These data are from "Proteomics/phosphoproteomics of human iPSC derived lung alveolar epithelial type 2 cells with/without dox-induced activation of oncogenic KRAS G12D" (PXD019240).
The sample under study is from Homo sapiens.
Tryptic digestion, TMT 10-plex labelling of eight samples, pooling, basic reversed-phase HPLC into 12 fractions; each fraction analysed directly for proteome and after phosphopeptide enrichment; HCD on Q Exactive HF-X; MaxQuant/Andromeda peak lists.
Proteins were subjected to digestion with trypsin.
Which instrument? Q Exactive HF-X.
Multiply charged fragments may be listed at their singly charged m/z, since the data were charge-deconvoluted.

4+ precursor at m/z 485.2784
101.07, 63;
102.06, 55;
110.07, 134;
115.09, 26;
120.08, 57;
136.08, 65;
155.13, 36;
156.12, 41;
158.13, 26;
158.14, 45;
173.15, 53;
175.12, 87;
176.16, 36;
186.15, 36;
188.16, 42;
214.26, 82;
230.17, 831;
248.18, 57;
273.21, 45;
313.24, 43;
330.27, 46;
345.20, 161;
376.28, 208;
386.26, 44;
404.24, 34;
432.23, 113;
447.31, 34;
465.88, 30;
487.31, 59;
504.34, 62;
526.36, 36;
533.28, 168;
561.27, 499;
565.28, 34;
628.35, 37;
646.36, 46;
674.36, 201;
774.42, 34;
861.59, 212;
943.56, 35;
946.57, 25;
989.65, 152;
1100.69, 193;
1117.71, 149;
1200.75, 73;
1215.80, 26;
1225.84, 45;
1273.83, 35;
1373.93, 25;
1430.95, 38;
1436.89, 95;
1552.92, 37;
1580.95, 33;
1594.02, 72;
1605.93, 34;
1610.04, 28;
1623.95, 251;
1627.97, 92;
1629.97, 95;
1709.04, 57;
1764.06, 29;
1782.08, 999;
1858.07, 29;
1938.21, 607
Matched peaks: y1 +K(+229.16) = 376.28; y2 +Q = 504.34; y3 +K(+229.16) = 861.59; y4 +Q = 989.65; y5 +Q = 1117.71; b1 +(+229.16)-D = 345.20; b2 +S = 432.23; b3 +E = 561.27; b4 +I = 674.36; y2-NH3 = 487.31; y5-NH3 = 1100.69; y6-CH4SO = 1200.75; a2 = 404.24; a3 = 533.28; a4 = 646.36; imm. Q = 101.07; imm. E = 102.06; intact tag = 230.17
Ranking:
#1 (+229.16)-DSEIM(+15.99)QQK(+229.16)QK(+229.16) | high, 99%
Molecular formula: C74[13C]12H147N18[15N]3O26S; Calculated mass: 1937.0860 Da; Protein match: Small EDRK-rich factor 2 (SERF2, P84101)